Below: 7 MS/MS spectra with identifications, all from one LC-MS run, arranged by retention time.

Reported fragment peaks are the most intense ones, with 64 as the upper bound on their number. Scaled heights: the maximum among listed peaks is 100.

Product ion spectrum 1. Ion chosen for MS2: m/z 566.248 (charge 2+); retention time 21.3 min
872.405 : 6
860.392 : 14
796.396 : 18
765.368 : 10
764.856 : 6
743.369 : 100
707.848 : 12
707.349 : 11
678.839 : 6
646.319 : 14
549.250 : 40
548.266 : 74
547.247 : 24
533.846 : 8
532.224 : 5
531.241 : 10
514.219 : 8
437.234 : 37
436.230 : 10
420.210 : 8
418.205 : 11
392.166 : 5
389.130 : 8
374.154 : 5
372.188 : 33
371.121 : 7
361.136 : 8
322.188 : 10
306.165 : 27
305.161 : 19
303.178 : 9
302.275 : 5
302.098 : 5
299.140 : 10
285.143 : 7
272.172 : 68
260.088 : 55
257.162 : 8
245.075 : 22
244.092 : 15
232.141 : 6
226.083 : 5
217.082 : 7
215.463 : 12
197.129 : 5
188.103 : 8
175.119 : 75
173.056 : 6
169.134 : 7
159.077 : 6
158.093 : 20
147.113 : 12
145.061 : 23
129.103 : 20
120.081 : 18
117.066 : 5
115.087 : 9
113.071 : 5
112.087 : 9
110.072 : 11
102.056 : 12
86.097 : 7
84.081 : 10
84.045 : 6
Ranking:
* SGDEPVENER, 0.99
Modified residues: none
Species: Ectocarpus siliculosus
Fragment ions:
872.405 : 6 [y7+]
860.392 : 14 [?]
796.396 : 18 [?]
765.368 : 10 [?]
764.856 : 6 [?]
743.369 : 100 [y6+]
707.848 : 12 [?]
707.349 : 11 [?]
678.839 : 6 [?]
646.319 : 14 [y5+]
549.250 : 40 [?]
548.266 : 74 [?]
547.247 : 24 [y4+]
533.846 : 8 [?]
532.224 : 5 [?]
531.241 : 10 [?]
514.219 : 8 [y9-NH3++]
437.234 : 37 [?]
436.230 : 10 [?]
420.210 : 8 [?]
418.205 : 11 [y3+]
392.166 : 5 [?]
389.130 : 8 [b4+]
374.154 : 5 [?]
372.188 : 33 [y6++]
371.121 : 7 [b4-H2O+]
361.136 : 8 [a4+]
322.188 : 10 [?]
306.165 : 27 [?]
305.161 : 19 [?]
303.178 : 9 [?]
302.275 : 5 [?]
302.098 : 5 [internal-GDE]
299.140 : 10 [?]
285.143 : 7 [?]
272.172 : 68 [?]
260.088 : 55 [b3+]
257.162 : 8 [?]
245.075 : 22 [?]
244.092 : 15 [?]
232.141 : 6 [?]
226.083 : 5 [?]
217.082 : 7 [?]
215.463 : 12 [?]
197.129 : 5 [?]
188.103 : 8 [?]
175.119 : 75 [y1+]
173.056 : 6 [?]
169.134 : 7 [?]
159.077 : 6 [?]
158.093 : 20 [y1-NH3+]
147.113 : 12 [?]
145.061 : 23 [b2+]
129.103 : 20 [?]
120.081 : 18 [?]
117.066 : 5 [a2+]
115.087 : 9 [?]
113.071 : 5 [?]
112.087 : 9 [immonium R-NH3]
110.072 : 11 [?]
102.056 : 12 [immonium E]
86.097 : 7 [?]
84.081 : 10 [?]
84.045 : 6 [immonium E-H2O]

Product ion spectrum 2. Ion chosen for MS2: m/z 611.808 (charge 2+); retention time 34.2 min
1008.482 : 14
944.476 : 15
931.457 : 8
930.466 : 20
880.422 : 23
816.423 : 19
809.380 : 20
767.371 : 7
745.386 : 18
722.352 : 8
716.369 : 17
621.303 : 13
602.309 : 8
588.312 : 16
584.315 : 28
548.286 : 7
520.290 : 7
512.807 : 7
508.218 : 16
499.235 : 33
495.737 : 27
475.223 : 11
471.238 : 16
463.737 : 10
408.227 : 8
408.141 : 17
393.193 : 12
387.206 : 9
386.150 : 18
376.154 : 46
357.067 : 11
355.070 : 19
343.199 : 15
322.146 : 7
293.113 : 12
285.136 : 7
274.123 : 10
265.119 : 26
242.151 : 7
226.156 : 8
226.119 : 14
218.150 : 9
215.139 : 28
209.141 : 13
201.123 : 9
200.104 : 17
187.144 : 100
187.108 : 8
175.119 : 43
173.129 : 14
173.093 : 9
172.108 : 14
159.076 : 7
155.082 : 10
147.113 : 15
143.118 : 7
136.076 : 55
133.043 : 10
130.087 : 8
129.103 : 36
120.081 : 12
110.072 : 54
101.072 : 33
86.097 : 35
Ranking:
* TIQASTIDAM[+15.9949]R, 0.99
Modified residues: oxidation on M10
Species: Ectocarpus siliculosus
Fragment ions:
1008.482 : 14 [y9+]
944.476 : 15 [?]
931.457 : 8 [?]
930.466 : 20 [?]
880.422 : 23 [y8+]
816.423 : 19 [y8-CH4SO+]
809.380 : 20 [y7+]
767.371 : 7 [?]
745.386 : 18 [y7-CH4SO+]
722.352 : 8 [y6+]
716.369 : 17 [?]
621.303 : 13 [y5+]
602.309 : 8 [?]
588.312 : 16 [?]
584.315 : 28 [?]
548.286 : 7 [?]
520.290 : 7 [?]
512.807 : 7 [?]
508.218 : 16 [y4+]
499.235 : 33 [?]
495.737 : 27 [y9-H2O++]
475.223 : 11 [?]
471.238 : 16 [?]
463.737 : 10 [?]
408.227 : 8 [?]
408.141 : 17 [?]
393.193 : 12 [y3+]
387.206 : 9 [?]
386.150 : 18 [?]
376.154 : 46 [?]
357.067 : 11 [?]
355.070 : 19 [?]
343.199 : 15 [b3+]
322.146 : 7 [?]
293.113 : 12 [?]
285.136 : 7 [?]
274.123 : 10 [?]
265.119 : 26 [?]
242.151 : 7 [?]
226.156 : 8 [?]
226.119 : 14 [?]
218.150 : 9 [?]
215.139 : 28 [b2+]
209.141 : 13 [?]
201.123 : 9 [?]
200.104 : 17 [?]
187.144 : 100 [a2+]
187.108 : 8 [?]
175.119 : 43 [y1+]
173.129 : 14 [?]
173.093 : 9 [?]
172.108 : 14 [?]
159.076 : 7 [?]
155.082 : 10 [?]
147.113 : 15 [?]
143.118 : 7 [?]
136.076 : 55 [?]
133.043 : 10 [?]
130.087 : 8 [?]
129.103 : 36 [?]
120.081 : 12 [?]
110.072 : 54 [?]
101.072 : 33 [immonium Q]
86.097 : 35 [immonium L/I]

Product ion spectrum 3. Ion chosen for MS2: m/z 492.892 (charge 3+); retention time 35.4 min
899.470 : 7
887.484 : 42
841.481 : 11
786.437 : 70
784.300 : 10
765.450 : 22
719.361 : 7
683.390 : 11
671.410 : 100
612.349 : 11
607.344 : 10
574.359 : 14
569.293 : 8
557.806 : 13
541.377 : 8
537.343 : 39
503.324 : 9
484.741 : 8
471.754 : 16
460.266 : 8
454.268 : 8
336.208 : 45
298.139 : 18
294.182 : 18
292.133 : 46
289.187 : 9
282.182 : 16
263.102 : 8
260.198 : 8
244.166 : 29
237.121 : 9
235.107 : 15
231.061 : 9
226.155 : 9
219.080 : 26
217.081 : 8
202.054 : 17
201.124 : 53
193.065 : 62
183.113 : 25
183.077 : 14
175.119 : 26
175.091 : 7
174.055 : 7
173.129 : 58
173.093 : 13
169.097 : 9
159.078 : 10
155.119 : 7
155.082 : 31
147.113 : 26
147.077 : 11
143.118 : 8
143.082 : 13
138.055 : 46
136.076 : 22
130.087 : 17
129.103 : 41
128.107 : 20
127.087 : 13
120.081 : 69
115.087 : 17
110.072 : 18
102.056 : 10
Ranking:
* EADDFDTANTHLK, 0.90
Modified residues: none
Species: Ectocarpus siliculosus
Fragment ions:
899.470 : 7 [y8+]
887.484 : 42 [?]
841.481 : 11 [?]
786.437 : 70 [?]
784.300 : 10 [?]
765.450 : 22 [?]
719.361 : 7 [?]
683.390 : 11 [y6+]
671.410 : 100 [?]
612.349 : 11 [y5+]
607.344 : 10 [?]
574.359 : 14 [?]
569.293 : 8 [?]
557.806 : 13 [?]
541.377 : 8 [?]
537.343 : 39 [?]
503.324 : 9 [?]
484.741 : 8 [?]
471.754 : 16 [?]
460.266 : 8 [?]
454.268 : 8 [?]
336.208 : 45 [?]
298.139 : 18 [?]
294.182 : 18 [?]
292.133 : 46 [?]
289.187 : 9 [?]
282.182 : 16 [?]
263.102 : 8 [?]
260.198 : 8 [y2+]
244.166 : 29 [?]
237.121 : 9 [?]
235.107 : 15 [?]
231.061 : 9 [?]
226.155 : 9 [?]
219.080 : 26 [?]
217.081 : 8 [?]
202.054 : 17 [?]
201.124 : 53 [?]
193.065 : 62 [?]
183.113 : 25 [?]
183.077 : 14 [b2-H2O+]
175.119 : 26 [?]
175.091 : 7 [?]
174.055 : 7 [?]
173.129 : 58 [?]
173.093 : 13 [a2+]
169.097 : 9 [?]
159.078 : 10 [?]
155.119 : 7 [?]
155.082 : 31 [?]
147.113 : 26 [y1+]
147.077 : 11 [?]
143.118 : 8 [?]
143.082 : 13 [?]
138.055 : 46 [?]
136.076 : 22 [?]
130.087 : 17 [y1-NH3+]
129.103 : 41 [y1-H2O+]
128.107 : 20 [?]
127.087 : 13 [?]
120.081 : 69 [immonium F]
115.087 : 17 [?]
110.072 : 18 [immonium H]
102.056 : 10 [a1+]
Probable second peptide in the scan: VTDPATLAAK, 2+, precursor 493.78. Ions: b2+ 201.124, y3+ 289.187, y5+ 503.324, y6+ 574.359, y7+ 671.410, y8+ 786.437, y9+ 887.484

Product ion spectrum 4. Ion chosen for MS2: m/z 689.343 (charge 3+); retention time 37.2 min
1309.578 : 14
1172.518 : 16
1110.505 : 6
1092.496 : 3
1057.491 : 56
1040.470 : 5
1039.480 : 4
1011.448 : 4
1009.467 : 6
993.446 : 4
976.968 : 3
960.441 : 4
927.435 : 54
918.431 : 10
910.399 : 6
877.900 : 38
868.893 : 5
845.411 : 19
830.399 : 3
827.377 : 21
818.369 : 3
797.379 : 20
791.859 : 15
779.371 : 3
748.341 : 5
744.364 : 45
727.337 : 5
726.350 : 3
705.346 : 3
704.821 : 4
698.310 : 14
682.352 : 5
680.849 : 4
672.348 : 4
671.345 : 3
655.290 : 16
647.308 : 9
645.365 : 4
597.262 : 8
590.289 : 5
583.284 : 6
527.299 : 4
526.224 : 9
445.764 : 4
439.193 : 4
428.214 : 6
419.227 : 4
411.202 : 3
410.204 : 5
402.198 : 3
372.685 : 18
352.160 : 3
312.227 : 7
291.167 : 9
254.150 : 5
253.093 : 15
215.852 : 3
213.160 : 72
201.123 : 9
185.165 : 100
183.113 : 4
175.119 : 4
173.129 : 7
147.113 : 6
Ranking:
* LVVTASSVHDPDTPGGNQGSK, 0.99
Modified residues: none
Species: Ectocarpus siliculosus
Fragment ions:
1309.578 : 14 [y13+]
1172.518 : 16 [y12+]
1110.505 : 6 [?]
1092.496 : 3 [?]
1057.491 : 56 [y11+]
1040.470 : 5 [y11-NH3+]
1039.480 : 4 [y11-H2O+]
1011.448 : 4 [?]
1009.467 : 6 [?]
993.446 : 4 [?]
976.968 : 3 [y20++]
960.441 : 4 [y10+]
927.435 : 54 [y19++]
918.431 : 10 [y19-H2O++]
910.399 : 6 [?]
877.900 : 38 [y18++]
868.893 : 5 [y18-H2O++]
845.411 : 19 [y9+]
830.399 : 3 [?]
827.377 : 21 [y17++]
818.369 : 3 [y17-H2O++]
797.379 : 20 [?]
791.859 : 15 [y16++]
779.371 : 3 [?]
748.341 : 5 [y15++]
744.364 : 45 [y8+]
727.337 : 5 [y8-NH3+]
726.350 : 3 [y8-H2O+]
705.346 : 3 [?]
704.821 : 4 [y14++]
698.310 : 14 [?]
682.352 : 5 [?]
680.849 : 4 [?]
672.348 : 4 [?]
671.345 : 3 [?]
655.290 : 16 [y13++]
647.308 : 9 [y7+]
645.365 : 4 [?]
597.262 : 8 [?]
590.289 : 5 [y6+]
583.284 : 6 [?]
527.299 : 4 [?]
526.224 : 9 [?]
445.764 : 4 [?]
439.193 : 4 [internal-SVHD]
428.214 : 6 [?]
419.227 : 4 [y4+]
411.202 : 3 [internal-SSVH]
410.204 : 5 [?]
402.198 : 3 [y4-NH3+]
372.685 : 18 [y8++]
352.160 : 3 [internal-VHD]
312.227 : 7 [b3+]
291.167 : 9 [y3+]
254.150 : 5 [?]
253.093 : 15 [internal-HD]
215.852 : 3 [?]
213.160 : 72 [b2+]
201.123 : 9 [internal-VT]
185.165 : 100 [a2+]
183.113 : 4 [internal-VT-H2O]
175.119 : 4 [?]
173.129 : 7 [internal-VT-CO]
147.113 : 6 [y1+]

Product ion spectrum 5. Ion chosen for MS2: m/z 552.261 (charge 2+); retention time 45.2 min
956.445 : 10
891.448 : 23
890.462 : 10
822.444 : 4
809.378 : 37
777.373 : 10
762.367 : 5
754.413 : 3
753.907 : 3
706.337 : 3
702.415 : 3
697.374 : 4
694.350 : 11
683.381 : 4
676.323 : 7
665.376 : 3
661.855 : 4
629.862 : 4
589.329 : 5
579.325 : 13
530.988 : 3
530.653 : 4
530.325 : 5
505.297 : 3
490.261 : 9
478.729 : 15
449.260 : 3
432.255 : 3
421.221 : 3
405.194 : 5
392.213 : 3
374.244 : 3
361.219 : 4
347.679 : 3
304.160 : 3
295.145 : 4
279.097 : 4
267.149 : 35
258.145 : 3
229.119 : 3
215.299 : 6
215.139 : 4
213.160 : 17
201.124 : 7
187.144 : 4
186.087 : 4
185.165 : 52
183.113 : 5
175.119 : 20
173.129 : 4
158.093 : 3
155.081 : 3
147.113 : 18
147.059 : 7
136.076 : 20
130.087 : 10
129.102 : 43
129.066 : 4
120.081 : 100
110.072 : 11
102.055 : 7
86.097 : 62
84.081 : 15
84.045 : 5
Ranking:
* FFDDFKER, 0.99
Modified residues: none
Species: Ectocarpus siliculosus
Fragment ions:
956.445 : 10 [y7+]
891.448 : 23 [?]
890.462 : 10 [?]
822.444 : 4 [?]
809.378 : 37 [y6+]
777.373 : 10 [?]
762.367 : 5 [?]
754.413 : 3 [?]
753.907 : 3 [?]
706.337 : 3 [?]
702.415 : 3 [?]
697.374 : 4 [?]
694.350 : 11 [y5+]
683.381 : 4 [?]
676.323 : 7 [?]
665.376 : 3 [?]
661.855 : 4 [?]
629.862 : 4 [?]
589.329 : 5 [?]
579.325 : 13 [y4+]
530.988 : 3 [?]
530.653 : 4 [?]
530.325 : 5 [?]
505.297 : 3 [?]
490.261 : 9 [?]
478.729 : 15 [y7++]
449.260 : 3 [?]
432.255 : 3 [y3+]
421.221 : 3 [?]
405.194 : 5 [y6++]
392.213 : 3 [?]
374.244 : 3 [?]
361.219 : 4 [?]
347.679 : 3 [y5++]
304.160 : 3 [y2+]
295.145 : 4 [b2+]
279.097 : 4 [?]
267.149 : 35 [a2+]
258.145 : 3 [?]
229.119 : 3 [?]
215.299 : 6 [?]
215.139 : 4 [?]
213.160 : 17 [?]
201.124 : 7 [?]
187.144 : 4 [?]
186.087 : 4 [?]
185.165 : 52 [?]
183.113 : 5 [?]
175.119 : 20 [y1+]
173.129 : 4 [?]
158.093 : 3 [y1-NH3+]
155.081 : 3 [?]
147.113 : 18 [?]
147.059 : 7 [?]
136.076 : 20 [?]
130.087 : 10 [?]
129.102 : 43 [?]
129.066 : 4 [?]
120.081 : 100 [immonium F]
110.072 : 11 [?]
102.055 : 7 [immonium E]
86.097 : 62 [?]
84.081 : 15 [immonium K-NH3]
84.045 : 5 [immonium E-H2O]

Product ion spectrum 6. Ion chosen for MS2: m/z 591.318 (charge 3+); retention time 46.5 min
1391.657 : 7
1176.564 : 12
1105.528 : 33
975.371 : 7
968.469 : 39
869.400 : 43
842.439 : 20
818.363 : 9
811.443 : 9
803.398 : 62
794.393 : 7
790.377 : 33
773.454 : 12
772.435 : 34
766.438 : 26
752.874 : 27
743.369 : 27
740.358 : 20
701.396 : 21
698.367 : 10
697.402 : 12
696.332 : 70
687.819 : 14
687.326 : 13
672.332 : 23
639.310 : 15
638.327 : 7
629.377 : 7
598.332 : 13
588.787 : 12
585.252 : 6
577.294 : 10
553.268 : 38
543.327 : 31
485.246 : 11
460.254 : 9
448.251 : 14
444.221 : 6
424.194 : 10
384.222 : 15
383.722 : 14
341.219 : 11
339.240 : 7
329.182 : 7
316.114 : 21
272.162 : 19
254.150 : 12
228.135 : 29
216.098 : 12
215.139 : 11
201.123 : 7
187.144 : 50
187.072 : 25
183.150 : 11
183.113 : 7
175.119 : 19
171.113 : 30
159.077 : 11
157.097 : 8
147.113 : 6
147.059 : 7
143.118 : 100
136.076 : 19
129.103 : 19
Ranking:
* KM[+15.9949]LGETNPLASAPGTIR, 0.90
Modified residues: oxidation on M2
Species: Ectocarpus siliculosus
Fragment ions:
1391.657 : 7 [?]
1176.564 : 12 [?]
1105.528 : 33 [?]
975.371 : 7 [?]
968.469 : 39 [?]
869.400 : 43 [?]
842.439 : 20 [?]
818.363 : 9 [?]
811.443 : 9 [?]
803.398 : 62 [?]
794.393 : 7 [?]
790.377 : 33 [b7+]
773.454 : 12 [?]
772.435 : 34 [y8+]
766.438 : 26 [?]
752.874 : 27 [?]
743.369 : 27 [?]
740.358 : 20 [?]
701.396 : 21 [y7+]
698.367 : 10 [?]
697.402 : 12 [?]
696.332 : 70 [?]
687.819 : 14 [?]
687.326 : 13 [?]
672.332 : 23 [?]
639.310 : 15 [?]
638.327 : 7 [?]
629.377 : 7 [?]
598.332 : 13 [?]
588.787 : 12 [?]
585.252 : 6 [?]
577.294 : 10 [?]
553.268 : 38 [?]
543.327 : 31 [y5+]
485.246 : 11 [?]
460.254 : 9 [?]
448.251 : 14 [?]
444.221 : 6 [b8++]
424.194 : 10 [?]
384.222 : 15 [?]
383.722 : 14 [?]
341.219 : 11 [?]
339.240 : 7 [?]
329.182 : 7 [?]
316.114 : 21 [?]
272.162 : 19 [?]
254.150 : 12 [?]
228.135 : 29 [?]
216.098 : 12 [?]
215.139 : 11 [?]
201.123 : 7 [?]
187.144 : 50 [?]
187.072 : 25 [?]
183.150 : 11 [?]
183.113 : 7 [?]
175.119 : 19 [y1+]
171.113 : 30 [?]
159.077 : 11 [?]
157.097 : 8 [?]
147.113 : 6 [?]
147.059 : 7 [?]
143.118 : 100 [?]
136.076 : 19 [?]
129.103 : 19 [?]
Probable second peptide in the scan: GVALVAPDTSPR, 2+, precursor 591.83. Ions: b2+ 157.097, b3+ 228.135, b4+ 341.219, y4+ 460.254, y6+ 672.332, y7+ 743.369, y8+ 842.439

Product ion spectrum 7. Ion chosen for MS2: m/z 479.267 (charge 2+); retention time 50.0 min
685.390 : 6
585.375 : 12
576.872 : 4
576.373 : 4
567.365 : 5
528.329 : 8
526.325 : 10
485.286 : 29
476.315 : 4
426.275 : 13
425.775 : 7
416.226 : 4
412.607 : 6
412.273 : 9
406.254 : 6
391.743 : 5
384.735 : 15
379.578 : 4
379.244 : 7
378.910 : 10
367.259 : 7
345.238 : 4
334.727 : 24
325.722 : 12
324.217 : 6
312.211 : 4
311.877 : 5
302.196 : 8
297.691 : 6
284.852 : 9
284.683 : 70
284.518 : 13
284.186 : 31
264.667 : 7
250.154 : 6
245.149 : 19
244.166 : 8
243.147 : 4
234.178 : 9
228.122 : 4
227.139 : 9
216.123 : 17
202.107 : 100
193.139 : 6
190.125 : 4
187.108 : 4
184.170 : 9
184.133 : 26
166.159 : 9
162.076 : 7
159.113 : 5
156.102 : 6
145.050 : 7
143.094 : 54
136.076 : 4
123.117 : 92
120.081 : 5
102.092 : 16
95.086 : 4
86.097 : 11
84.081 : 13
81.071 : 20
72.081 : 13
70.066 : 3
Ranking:
* VSVADLEPK, 0.85
Modified residues: none
Species: Ectocarpus siliculosus
Fragment ions:
685.390 : 6 [?]
585.375 : 12 [?]
576.872 : 4 [?]
576.373 : 4 [?]
567.365 : 5 [?]
528.329 : 8 [?]
526.325 : 10 [?]
485.286 : 29 [?]
476.315 : 4 [?]
426.275 : 13 [?]
425.775 : 7 [?]
416.226 : 4 [?]
412.607 : 6 [?]
412.273 : 9 [?]
406.254 : 6 [?]
391.743 : 5 [?]
384.735 : 15 [?]
379.578 : 4 [?]
379.244 : 7 [?]
378.910 : 10 [?]
367.259 : 7 [?]
345.238 : 4 [?]
334.727 : 24 [?]
325.722 : 12 [?]
324.217 : 6 [?]
312.211 : 4 [?]
311.877 : 5 [?]
302.196 : 8 [?]
297.691 : 6 [?]
284.852 : 9 [?]
284.683 : 70 [?]
284.518 : 13 [?]
284.186 : 31 [?]
264.667 : 7 [?]
250.154 : 6 [?]
245.149 : 19 [?]
244.166 : 8 [y2+]
243.147 : 4 [?]
234.178 : 9 [?]
228.122 : 4 [?]
227.139 : 9 [y2-NH3+]
216.123 : 17 [?]
202.107 : 100 [?]
193.139 : 6 [?]
190.125 : 4 [?]
187.108 : 4 [b2+]
184.170 : 9 [?]
184.133 : 26 [?]
166.159 : 9 [?]
162.076 : 7 [?]
159.113 : 5 [a2+]
156.102 : 6 [?]
145.050 : 7 [?]
143.094 : 54 [?]
136.076 : 4 [?]
123.117 : 92 [?]
120.081 : 5 [?]
102.092 : 16 [?]
95.086 : 4 [?]
86.097 : 11 [immonium L/I]
84.081 : 13 [immonium K-NH3]
81.071 : 20 [?]
72.081 : 13 [immonium V]
70.066 : 3 [immonium P]

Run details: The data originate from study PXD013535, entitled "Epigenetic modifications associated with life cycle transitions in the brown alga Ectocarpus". The sample derives from Ectocarpus siliculosus. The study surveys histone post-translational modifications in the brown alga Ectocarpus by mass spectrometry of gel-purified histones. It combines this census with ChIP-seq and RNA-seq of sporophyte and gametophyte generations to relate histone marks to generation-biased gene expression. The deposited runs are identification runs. Sample conditions: strain: Ec32; material: histones from isolated nuclei; extract: acid-extracted histones, SDS-PAGE gel band, protease digest. Digestion enzyme: trypsin. Mass spectrometer: Q Exactive HF-X. Fragmentation method: HCD.